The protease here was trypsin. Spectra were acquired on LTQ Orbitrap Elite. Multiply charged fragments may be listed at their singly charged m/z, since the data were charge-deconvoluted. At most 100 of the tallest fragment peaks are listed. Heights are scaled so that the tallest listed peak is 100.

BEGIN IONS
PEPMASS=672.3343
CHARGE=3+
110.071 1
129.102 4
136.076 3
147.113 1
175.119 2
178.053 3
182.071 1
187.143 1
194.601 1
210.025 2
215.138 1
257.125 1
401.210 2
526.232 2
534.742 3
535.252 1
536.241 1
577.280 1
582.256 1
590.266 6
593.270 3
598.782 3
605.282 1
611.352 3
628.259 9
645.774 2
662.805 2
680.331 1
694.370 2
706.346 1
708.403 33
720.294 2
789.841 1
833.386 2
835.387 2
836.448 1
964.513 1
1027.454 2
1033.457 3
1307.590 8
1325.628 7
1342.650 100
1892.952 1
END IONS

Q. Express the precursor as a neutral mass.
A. Computed: 2013.981 Da. Method: (m/z − 1.00728) × 3.

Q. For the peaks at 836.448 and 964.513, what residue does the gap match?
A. The step is 128.065; glutamine (Q) has residue mass 128.059 and matches it.

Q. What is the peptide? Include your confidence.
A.
#1 (-17.03)-QNHHQPPTQQQPPLPER (0.99)

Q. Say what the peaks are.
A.
110.07,imm. H
175.12,y1
182.07,b3++
401.21,y3
526.23,b9++
590.27,b10++
611.35,y5
628.26,b5
645.77,b11-NH3++
680.33,internal PPTQQQ
694.37,y12++
708.40,y6
836.45,y7
964.51,y8
1033.46,b9-H2O
1307.59,b11